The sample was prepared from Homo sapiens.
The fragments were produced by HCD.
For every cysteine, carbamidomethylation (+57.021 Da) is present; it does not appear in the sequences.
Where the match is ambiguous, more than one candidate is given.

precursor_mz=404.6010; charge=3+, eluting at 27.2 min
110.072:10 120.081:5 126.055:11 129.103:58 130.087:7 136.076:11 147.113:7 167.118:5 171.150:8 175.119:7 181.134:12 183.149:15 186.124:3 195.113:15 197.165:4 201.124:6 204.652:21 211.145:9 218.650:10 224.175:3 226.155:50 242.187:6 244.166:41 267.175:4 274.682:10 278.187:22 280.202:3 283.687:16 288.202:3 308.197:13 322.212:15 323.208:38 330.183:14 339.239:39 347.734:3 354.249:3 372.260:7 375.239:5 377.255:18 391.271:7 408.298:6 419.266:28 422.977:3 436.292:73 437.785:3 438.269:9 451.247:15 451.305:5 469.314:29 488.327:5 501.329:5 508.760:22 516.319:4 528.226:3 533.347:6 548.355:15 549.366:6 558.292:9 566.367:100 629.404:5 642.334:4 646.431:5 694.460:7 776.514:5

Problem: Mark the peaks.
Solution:
y1 +K: 147.113
y2 +P: 244.166
y3 +K: 372.260
y4 +P: 469.314
y5 +P: 566.367
y5^2: 283.687
b2 +KI: 242.187
b3 +P: 339.239
b4 +P: 436.292
b4^2: 218.650
b5 +P: 533.347
b5^2: 267.175
b6 +L: 646.431
y1-H2O: 129.103
y1-NH3: 130.087
y2-H2O: 226.155
y3-H2O: 354.249
y4-H2O: 451.305
b2-H2O: 224.175
b3-NH3: 322.212
b4-NH3: 419.266
b5-NH3: 516.319
b6-NH3: 629.404
a4: 408.298
internal PP-CO: 167.118
internal IP-CO: 183.149
internal PP: 195.113
internal IP: 211.145
internal IPP: 308.197
internal PPK: 323.208

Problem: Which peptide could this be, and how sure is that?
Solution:
1. KIPPPLPPKPK, 99%

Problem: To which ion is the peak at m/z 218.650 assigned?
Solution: m/z 218.650 corresponds to b4^2, i.e. the first 4 residues (KIPP), charge 2+.

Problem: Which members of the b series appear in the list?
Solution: b2, b3, b4, b5 and b6.

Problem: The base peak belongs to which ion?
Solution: Ion: y5. m/z: 566.367. Corresponds to the last 5 residues (PPKPK), charge 1+.